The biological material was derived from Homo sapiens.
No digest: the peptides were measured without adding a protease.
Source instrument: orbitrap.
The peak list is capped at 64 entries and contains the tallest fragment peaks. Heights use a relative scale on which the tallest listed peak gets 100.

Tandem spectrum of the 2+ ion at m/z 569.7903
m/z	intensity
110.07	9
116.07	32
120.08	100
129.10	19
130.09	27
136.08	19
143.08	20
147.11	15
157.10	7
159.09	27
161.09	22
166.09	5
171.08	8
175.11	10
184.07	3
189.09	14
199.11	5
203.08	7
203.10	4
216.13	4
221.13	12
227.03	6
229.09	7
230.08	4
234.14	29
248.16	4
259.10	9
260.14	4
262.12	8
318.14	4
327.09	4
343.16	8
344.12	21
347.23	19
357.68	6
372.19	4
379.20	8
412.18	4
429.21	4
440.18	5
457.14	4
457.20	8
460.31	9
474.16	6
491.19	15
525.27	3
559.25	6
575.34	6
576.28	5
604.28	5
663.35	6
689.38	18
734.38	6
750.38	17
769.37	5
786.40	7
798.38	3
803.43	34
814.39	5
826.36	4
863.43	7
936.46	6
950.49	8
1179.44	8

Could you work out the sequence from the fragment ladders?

Precursor record: m/z 569.7903 | charge 2+ | neutral mass 1137.566 Da.

y ions: C-terminus first, starting mass water plus a proton (19.018):
y1 147.11: +128.09 = K
y2 234.14: +87.03 = S
y3 347.23: +113.09 = L/I
y4 460.31: +113.08 = L/I
y5 575.34: +115.03 = D
y6 689.38: +114.04 = N
y7 803.43: +114.05 = N
y8 950.49: +147.06 = F
From the end of the y ladder to the whole peptide (MH+): 188.08 = perhaps S + T (order unknown)

What the steps support is [gap 188.08]FNNDLLSK; they leave the rest open. L = Leu or Ile.

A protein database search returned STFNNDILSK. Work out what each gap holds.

Gap 188.08 -> ST (188.080)
Peptide mass: 1137.567 Da (calculated).

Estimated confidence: 99%
Ions assigned:
ion	m/z
imm. F	120.08
y1-H2O	129.10
y1-NH3	130.09
y1	147.11
a2	161.09
b2-H2O	171.08
b2	189.09
y2-H2O	216.13
internal-NN	229.09
internal-ND	230.08
y2	234.14
internal-FN	262.12
b3-H2O	318.14
internal-NDI	343.16
internal-NND	344.12
y3	347.23
internal-NNDI	457.20
y4	460.31
internal-FNND	491.19
y5	575.34
y6	689.38
y7-NH3	786.40
y7	803.43
y8	950.49